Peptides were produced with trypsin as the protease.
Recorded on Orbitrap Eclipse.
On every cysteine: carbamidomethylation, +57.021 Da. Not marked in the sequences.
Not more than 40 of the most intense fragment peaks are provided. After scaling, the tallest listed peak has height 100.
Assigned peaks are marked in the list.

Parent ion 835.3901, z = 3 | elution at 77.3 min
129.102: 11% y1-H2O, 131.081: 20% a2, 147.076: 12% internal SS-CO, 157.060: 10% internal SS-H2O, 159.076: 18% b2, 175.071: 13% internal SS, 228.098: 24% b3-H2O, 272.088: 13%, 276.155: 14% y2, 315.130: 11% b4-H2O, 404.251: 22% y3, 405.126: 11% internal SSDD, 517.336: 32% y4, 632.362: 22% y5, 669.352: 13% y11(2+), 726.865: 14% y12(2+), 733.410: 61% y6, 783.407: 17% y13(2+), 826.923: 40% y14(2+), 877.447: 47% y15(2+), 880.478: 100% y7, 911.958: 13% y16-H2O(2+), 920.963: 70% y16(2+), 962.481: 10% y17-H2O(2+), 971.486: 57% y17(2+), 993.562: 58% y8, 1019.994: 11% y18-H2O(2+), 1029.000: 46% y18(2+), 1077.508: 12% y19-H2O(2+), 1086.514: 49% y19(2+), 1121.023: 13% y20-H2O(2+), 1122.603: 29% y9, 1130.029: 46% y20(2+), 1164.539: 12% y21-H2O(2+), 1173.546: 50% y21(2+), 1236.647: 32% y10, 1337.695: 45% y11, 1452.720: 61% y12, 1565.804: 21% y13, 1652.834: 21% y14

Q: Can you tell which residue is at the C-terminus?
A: Lysine (K).

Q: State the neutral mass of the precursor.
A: Evaluating 3 × (m/z − 1.00728) gives 2503.148 Da.

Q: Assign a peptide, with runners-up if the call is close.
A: {"ASSSDDTSTSLDTNELFTDLKEK": "very strong"}

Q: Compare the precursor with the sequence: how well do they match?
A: The computed m/z is 835.3889; the error is therefore +1.4 ppm.

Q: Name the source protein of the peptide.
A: Cyanobacterial aminoacyl-tRNA synthetase CAAD domain-containing protein (KIW84_030197, A0A9D4XMP0, Pisum sativum), residues 105 to 127.